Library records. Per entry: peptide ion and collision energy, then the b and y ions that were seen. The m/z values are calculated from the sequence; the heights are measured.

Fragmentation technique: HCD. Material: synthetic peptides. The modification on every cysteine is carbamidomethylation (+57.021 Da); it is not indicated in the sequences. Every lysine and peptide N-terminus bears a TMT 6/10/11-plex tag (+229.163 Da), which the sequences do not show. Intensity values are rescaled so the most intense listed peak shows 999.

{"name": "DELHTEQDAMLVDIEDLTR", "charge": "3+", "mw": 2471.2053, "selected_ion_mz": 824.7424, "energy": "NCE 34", "peaks": [[175.119,50,"y1"],[276.167,20,"y2"],[345.197,30,"b1"],[362.695,160,"b4(2+)"],[389.251,130,"y3"],[413.219,180,"b5(2+)"],[474.240,90,"b2"],[477.740,170,"b6(2+)"],[504.278,70,"y4"],[541.769,180,"b7(2+)"],[587.324,200,"b3"],[599.283,839,"b8(2+)"],[633.320,80,"y5"],[634.801,999,"b9(2+)"],[700.322,280,"b10(2+)"],[724.383,150,"b4"],[746.404,210,"y6"],[756.864,80,"b11(2+)"],[806.398,30,"b12(2+)"],[825.430,100,"b5"],[861.431,320,"y7"],[863.911,40,"b13(2+)"],[943.452,10,"y16(2+)"],[954.473,40,"b6"],[960.500,330,"y8"],[1073.584,240,"y9"],[1197.558,10,"b8"],[1204.624,140,"y10"],[1268.596,10,"b9"],[1275.661,90,"y11"],[1390.688,70,"y12"],[1518.747,30,"y13"],[1647.789,10,"y14"]]}

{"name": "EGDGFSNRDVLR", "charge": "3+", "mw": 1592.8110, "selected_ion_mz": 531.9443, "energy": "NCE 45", "peaks": [[175.119,999,"y1"],[288.203,150,"y2"],[329.703,20,"y5(2+)"],[359.213,160,"b1"],[386.725,20,"y6(2+)"],[387.271,450,"y3"],[416.234,150,"b2"],[430.241,20,"y7(2+)"],[502.298,200,"y4"],[531.261,819,"b3"],[532.286,330,"y9(2+)"],[546.767,50,"b8(2+)"],[588.283,669,"b4"],[604.281,350,"b9(2+)"],[618.310,30,"y11(2+)"],[653.815,20,"b10(2+)"],[710.357,20,"b11(2+)"],[735.351,140,"b5"],[822.383,50,"b6"],[936.426,30,"b7"]]}

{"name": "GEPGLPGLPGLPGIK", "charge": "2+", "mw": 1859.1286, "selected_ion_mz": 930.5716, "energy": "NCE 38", "peaks": [[287.192,80,"b1"],[376.276,260,"y1"],[416.234,529,"b2"],[455.800,20,"y7(2+)"],[489.360,50,"y2"],[513.287,40,"b3"],[546.381,40,"y3"],[570.308,300,"b4"],[589.379,10,"y10(2+)"],[643.434,999,"y4"],[683.393,470,"b5"],[722.958,10,"y13(2+)"],[756.518,60,"y5"],[780.445,20,"b6"],[813.540,40,"y6"],[837.467,160,"b7"],[910.592,480,"y7"],[950.551,210,"b8"],[1023.676,30,"y8"],[1080.698,20,"y9"],[1104.625,50,"b10"],[1177.751,170,"y10"],[1217.709,70,"b11"],[1444.909,30,"y13"]]}

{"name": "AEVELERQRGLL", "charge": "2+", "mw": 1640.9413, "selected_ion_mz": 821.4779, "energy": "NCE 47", "peaks": [[132.102,40,"y1"],[245.186,30,"y2"],[301.207,599,"b1"],[302.207,60,"y3"],[430.250,999,"b2"],[458.309,160,"y4"],[528.798,50,"b7(2+)"],[529.318,390,"b3"],[586.367,110,"y5"],[658.361,769,"b4"],[670.878,20,"b9(2+)"],[742.468,90,"y6"],[771.445,210,"b5"],[871.511,30,"y7"],[900.488,190,"b6"],[1056.589,30,"b7"],[1113.637,20,"y9"],[1184.647,20,"b8"]]}

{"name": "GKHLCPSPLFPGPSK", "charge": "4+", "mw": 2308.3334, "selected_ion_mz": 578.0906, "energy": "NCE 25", "peaks": [[280.684,250,"y3(2+)"],[309.195,40,"y4(2+)"],[357.721,999,"y5(2+)"],[376.276,40,"y1"],[413.574,50,"b7(3+)"],[431.255,120,"y6(2+)"],[445.925,30,"b8(3+)"],[463.308,40,"y2"],[483.620,190,"b9(3+)"],[527.815,50,"b5(2+)"],[532.643,110,"b10(3+)"],[560.361,180,"y3"],[564.994,30,"b11(3+)"],[584.001,20,"b12(3+)"],[617.382,190,"y4"],[619.858,120,"b7(2+)"],[714.435,310,"y5"],[724.926,529,"b9(2+)"],[798.460,959,"b10(2+)"],[861.503,10,"y6"],[875.497,80,"b12(2+)"],[1054.623,10,"b5"]]}